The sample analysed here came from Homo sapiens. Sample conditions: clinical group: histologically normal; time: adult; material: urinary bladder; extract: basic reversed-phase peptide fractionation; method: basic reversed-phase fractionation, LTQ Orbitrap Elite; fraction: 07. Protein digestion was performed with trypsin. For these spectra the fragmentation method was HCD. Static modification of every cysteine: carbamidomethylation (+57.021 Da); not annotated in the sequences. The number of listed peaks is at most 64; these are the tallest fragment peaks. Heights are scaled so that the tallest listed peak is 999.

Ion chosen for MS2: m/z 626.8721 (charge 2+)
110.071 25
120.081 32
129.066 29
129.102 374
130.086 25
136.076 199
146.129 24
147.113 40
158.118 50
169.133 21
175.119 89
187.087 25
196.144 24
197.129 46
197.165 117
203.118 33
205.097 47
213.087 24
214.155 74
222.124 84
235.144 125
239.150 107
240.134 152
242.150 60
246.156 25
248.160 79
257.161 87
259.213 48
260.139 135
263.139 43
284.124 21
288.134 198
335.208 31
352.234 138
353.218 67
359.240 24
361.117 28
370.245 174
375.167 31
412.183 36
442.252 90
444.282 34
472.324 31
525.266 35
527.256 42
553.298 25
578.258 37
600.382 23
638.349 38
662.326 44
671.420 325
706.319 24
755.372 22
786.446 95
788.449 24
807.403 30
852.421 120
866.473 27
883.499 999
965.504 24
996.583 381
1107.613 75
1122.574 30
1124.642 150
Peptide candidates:
- KQLPDAQLLAR - confident
Modified residues: none
Formula: C55H97N17O16
Calculated monoisotopic mass: 1251.7299 Da
Precursor error: -0.2 ppm
Share of listed intensity explained: 59%
Taxon: Homo sapiens
Order taken from the database: none
Fragment annotation: y8 = 883.50 | y9 = 996.58 | y6 = 671.42 | b3 = 370.25 | b2-NH3 = 240.13 | y10 = 1124.64 | b3-H2O = 352.23 | b2-H2O = 239.15 | y7 = 786.45 | y8^2 = 442.25 | y1 = 175.12 | b2 = 257.16 | y10-NH3 = 1107.61 | int QL-CO = 214.16 | b3-NH3 = 353.22 | int QL = 242.15 | int PDAQLL = 638.35 | int PDAQ = 412.18 | int PDAQL = 525.27 | y4 = 472.32 | y8-NH3 = 866.47 | y2 = 246.16 | int PD = 213.09 | y3 = 359.24 | y5 = 600.38 | int PDA = 284.12